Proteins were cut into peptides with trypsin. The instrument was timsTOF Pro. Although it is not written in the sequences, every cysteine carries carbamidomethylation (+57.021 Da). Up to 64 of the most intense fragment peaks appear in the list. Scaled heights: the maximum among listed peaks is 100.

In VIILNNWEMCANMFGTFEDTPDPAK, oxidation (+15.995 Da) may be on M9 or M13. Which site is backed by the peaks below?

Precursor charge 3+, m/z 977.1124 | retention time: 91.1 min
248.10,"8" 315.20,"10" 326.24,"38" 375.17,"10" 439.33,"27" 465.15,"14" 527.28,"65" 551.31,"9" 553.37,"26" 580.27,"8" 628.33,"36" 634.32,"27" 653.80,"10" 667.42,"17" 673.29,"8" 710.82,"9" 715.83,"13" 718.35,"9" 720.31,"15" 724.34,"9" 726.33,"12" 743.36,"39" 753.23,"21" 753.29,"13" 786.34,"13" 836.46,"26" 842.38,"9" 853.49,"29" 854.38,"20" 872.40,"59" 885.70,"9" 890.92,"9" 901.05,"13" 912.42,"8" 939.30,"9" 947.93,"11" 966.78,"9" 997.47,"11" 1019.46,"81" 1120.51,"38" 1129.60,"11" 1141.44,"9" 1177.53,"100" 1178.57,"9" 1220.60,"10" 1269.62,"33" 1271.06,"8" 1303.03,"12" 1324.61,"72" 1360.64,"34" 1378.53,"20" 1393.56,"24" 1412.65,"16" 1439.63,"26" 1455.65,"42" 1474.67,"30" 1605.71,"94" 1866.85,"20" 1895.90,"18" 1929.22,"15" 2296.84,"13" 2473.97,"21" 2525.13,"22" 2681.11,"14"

b11 at 1360.64, y13 at 1455.65 and b12 at 1474.67: consistent with M9, not with M13. The site of modification is M9; the peptide is VIILNNWEM(+15.99)CANMFGTFEDTPDPAK.

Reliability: very high, 98%
What each peak is: {"y3": 315.20, "b3": 326.24, "b4": 439.33, "y5": 527.28, "b5": 553.37, "y11-H2O 2+": 580.27, "y6": 628.33, "y12-H2O 2+": 653.80, "b6": 667.42, "y7-NH3": 726.33, "y7": 743.36, "b7-NH3": 836.46, "b7": 853.49, "y8-H2O": 854.38, "y8": 872.40, "y9": 1019.46, "y10": 1120.51, "y11": 1177.53, "y12": 1324.61, "b11": 1360.64, "y13": 1455.65, "b12": 1474.67, "b13": 1605.71, "y21-NH3": 2473.97}